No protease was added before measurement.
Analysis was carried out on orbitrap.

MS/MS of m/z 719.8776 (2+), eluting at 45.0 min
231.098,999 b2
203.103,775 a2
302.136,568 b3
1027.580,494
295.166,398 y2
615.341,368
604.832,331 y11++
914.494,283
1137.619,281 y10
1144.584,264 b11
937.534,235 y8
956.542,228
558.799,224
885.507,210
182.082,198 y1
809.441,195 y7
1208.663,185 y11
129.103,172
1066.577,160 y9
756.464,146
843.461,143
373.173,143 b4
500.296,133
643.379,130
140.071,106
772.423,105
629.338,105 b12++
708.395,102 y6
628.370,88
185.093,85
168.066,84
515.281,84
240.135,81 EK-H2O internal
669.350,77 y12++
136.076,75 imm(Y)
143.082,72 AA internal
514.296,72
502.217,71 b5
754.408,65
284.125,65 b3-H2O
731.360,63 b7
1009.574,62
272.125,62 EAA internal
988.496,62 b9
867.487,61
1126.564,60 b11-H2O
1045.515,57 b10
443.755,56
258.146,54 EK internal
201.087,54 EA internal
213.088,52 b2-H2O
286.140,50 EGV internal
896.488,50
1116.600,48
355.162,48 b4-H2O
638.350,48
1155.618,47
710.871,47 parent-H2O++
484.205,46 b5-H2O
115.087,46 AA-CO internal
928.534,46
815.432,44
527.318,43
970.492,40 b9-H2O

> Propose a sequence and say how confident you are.
TEAAEKTKEGVLY [0.99]

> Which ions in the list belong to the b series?
b2, b3, b4, b5, b7, b9, b10, b11 and b12.